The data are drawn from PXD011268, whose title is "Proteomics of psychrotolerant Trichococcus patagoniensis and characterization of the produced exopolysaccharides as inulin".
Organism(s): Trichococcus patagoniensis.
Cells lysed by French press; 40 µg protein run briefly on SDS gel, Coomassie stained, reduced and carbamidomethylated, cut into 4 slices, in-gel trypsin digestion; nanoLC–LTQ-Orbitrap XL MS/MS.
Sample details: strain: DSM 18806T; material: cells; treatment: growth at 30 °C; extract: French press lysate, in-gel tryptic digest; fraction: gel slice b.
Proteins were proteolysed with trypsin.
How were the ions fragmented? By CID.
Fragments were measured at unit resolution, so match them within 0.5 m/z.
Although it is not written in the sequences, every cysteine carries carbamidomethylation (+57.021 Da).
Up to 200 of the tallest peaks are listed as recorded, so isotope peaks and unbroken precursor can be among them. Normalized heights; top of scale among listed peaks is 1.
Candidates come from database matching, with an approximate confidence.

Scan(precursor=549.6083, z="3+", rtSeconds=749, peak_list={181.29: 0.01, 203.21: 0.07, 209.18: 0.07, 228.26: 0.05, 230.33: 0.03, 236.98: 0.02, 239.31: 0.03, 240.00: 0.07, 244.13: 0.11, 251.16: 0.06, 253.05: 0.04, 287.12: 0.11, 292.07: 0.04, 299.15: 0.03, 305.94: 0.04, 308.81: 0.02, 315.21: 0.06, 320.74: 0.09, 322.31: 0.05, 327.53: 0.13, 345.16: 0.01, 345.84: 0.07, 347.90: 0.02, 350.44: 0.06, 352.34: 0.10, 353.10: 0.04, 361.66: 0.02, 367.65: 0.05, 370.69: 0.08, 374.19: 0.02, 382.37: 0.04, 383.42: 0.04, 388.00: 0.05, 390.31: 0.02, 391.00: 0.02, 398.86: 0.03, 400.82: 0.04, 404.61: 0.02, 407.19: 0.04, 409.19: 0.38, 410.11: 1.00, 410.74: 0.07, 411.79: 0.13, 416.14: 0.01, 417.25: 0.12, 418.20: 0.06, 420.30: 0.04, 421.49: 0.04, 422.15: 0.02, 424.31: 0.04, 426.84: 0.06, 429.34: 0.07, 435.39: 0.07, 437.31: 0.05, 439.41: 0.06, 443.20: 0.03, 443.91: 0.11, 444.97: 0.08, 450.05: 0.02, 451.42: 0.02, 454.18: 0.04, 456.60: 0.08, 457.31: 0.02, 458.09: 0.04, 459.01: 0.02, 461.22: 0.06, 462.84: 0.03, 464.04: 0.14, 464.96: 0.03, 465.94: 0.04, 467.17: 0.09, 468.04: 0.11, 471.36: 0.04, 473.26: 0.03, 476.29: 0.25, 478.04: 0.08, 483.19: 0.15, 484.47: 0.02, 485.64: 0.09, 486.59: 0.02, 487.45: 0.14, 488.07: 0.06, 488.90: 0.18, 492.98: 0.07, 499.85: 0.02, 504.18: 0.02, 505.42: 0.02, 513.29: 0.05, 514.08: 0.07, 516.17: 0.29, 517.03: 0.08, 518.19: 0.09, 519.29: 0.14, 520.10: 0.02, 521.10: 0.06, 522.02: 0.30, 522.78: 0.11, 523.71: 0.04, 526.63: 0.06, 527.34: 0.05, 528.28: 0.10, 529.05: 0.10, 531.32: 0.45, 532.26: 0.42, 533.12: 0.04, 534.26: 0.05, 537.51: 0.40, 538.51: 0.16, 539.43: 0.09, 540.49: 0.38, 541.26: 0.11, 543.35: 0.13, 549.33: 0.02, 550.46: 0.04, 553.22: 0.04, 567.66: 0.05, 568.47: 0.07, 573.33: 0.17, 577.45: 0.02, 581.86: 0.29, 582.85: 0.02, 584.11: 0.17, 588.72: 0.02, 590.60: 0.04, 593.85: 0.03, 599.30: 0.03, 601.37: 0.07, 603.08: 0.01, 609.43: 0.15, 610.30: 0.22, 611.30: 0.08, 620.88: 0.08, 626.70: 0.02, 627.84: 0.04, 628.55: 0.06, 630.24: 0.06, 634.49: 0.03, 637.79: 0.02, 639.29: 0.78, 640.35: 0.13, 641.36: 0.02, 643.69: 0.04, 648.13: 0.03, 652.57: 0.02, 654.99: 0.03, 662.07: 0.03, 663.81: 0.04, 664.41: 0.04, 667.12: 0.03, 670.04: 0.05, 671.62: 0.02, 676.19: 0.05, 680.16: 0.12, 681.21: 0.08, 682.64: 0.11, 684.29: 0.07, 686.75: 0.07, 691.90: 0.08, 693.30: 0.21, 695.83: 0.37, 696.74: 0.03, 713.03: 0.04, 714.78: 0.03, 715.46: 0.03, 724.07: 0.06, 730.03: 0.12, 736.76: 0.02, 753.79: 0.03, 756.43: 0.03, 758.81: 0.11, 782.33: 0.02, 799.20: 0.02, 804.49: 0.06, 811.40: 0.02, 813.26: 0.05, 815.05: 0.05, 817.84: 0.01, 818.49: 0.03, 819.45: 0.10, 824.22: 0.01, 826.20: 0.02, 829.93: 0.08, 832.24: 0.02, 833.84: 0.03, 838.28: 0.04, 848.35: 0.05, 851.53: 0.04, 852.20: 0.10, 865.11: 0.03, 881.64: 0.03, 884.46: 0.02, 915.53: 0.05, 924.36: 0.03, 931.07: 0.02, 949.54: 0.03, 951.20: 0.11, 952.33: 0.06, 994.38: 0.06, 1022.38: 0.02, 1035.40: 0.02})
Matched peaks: y2 = 244.13 | y5 = 573.33 | y5^2 = 287.12 | y8^2 = 488.90 | y10^2 = 581.86 | y11^2 = 639.29 | y12^2 = 695.83 | b7^2 = 410.11 | b4-18 = 467.17 | b9^2 or y9-18^2 = 537.51
ID: QQLDADM[+15.9949]QKEVTPK 0.99
Molecular formula: C68H115N19O26S
Precursor error: +3.0 ppm
Matched intensity: 22%
Bond coverage: 7 of 13
Species: Trichococcus patagoniensis
Neutral mass: 1645.803 Da